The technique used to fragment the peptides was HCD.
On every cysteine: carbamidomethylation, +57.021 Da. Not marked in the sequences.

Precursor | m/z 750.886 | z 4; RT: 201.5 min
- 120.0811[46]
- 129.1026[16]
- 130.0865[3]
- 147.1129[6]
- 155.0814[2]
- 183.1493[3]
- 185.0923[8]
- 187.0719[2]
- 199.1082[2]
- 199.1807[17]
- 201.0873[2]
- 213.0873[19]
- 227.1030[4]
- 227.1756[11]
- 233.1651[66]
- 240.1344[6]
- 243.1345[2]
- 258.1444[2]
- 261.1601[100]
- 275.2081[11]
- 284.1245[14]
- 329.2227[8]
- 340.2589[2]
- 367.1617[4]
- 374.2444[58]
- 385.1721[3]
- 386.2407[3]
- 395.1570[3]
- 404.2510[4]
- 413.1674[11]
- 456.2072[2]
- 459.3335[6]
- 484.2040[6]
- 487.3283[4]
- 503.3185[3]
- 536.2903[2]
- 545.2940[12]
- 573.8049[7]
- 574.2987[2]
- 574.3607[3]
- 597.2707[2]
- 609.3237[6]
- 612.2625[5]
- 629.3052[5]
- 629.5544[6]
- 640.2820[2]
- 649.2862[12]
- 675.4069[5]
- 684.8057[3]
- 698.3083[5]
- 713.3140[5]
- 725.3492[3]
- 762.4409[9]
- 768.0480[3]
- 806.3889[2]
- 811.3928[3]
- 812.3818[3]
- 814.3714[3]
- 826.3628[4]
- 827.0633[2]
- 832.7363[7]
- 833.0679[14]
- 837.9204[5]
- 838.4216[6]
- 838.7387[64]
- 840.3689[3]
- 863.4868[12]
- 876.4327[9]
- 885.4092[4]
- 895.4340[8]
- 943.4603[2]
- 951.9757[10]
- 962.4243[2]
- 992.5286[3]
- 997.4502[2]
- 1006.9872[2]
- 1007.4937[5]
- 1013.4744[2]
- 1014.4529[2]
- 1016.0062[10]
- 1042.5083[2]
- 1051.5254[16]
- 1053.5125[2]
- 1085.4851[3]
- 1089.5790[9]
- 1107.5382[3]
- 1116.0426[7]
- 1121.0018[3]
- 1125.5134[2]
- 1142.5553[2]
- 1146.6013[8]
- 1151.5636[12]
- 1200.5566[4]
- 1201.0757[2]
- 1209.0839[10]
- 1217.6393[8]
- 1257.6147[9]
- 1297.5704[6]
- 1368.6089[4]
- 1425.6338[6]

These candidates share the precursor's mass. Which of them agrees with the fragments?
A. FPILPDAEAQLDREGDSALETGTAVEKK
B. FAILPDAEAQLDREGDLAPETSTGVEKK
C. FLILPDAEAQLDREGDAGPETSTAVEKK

Chosen: C (FLILPDAEAQLDREGDAGPETSTAVEKK). b and y ions matched: 6 for A, 6 for B and 31 for C.

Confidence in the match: 0.90
Lower-ranked matches: FLLLPDAEAQLDREGDAGPETSTAVEKK (prob. 0.05)
Peaks accounted for, assuming the first: 261.1601 -> b(2) | 233.1651 -> a(2) | 838.7387 -> y(24)^3 | 374.2444 -> b(3) | 120.0811 -> imm(F) | 213.0873 -> internal-PD | 199.1807 -> internal-LI-28 | 1051.5254 -> y(20)^2 | 129.1026 -> y(1)-18 | 284.1245 -> internal-PDA | 863.4868 -> y(8) | 545.2940 -> y(10)^2 | 1151.5636 -> y(22)^2 | 413.1674 -> internal-PDAE | 275.2081 -> y(2) | 227.1756 -> internal-LI | 1209.0839 -> y(23)^2 | 951.9757 -> y(18)^2 | 1016.0062 -> y(19)^2 | 1089.5790 -> y(10) | 1257.6147 -> y(24)^2 | 762.4409 -> y(7) | 876.4327 -> y(25)^3 | 185.0923 -> internal-PD-28 | 895.4340 -> y(17)^2 | 1217.6393 -> y(12) | 1146.6013 -> y(11) | 573.8049 -> y(11)^2 | 1116.0426 -> y(21)^2 | 838.4216 -> y(16)^2 M+1 | 147.1129 -> y(1) | 609.3237 -> y(12)^2 | 459.3335 -> a(4) | 484.2040 -> internal-PDAEA | 240.1344 -> internal-EK-18 | 837.9204 -> y(16)^2 | 675.4069 -> y(6) | 1007.4937 -> y(19)-17^2 | 612.2625 -> internal-PDAEAQ | 487.3283 -> b(4) | 404.2510 -> y(3) | 227.1030 -> internal-PE | 1200.5566 -> y(23)-17^2 | 385.1721 -> internal-GPET | 130.0865 -> y(1)-17 | 503.3185 -> y(4) | 1107.5382 -> y(21)-17^2 | 992.5286 -> y(9) | 768.0480 -> y(22)^3 | 386.2407 -> y(3)-18 | 574.3607 -> y(5) | 199.1082 -> internal-PE-28 | 1142.5553 -> y(22)-18^2 | 340.2589 -> internal-LIL | 943.4603 -> y(18)-17^2 | 155.0814 -> internal-GP | 201.0873 -> internal-AE | 536.2903 -> y(10)-18^2 | 806.3889 -> y(23)^3 | 187.0719 -> internal-DA | 258.1444 -> internal-EK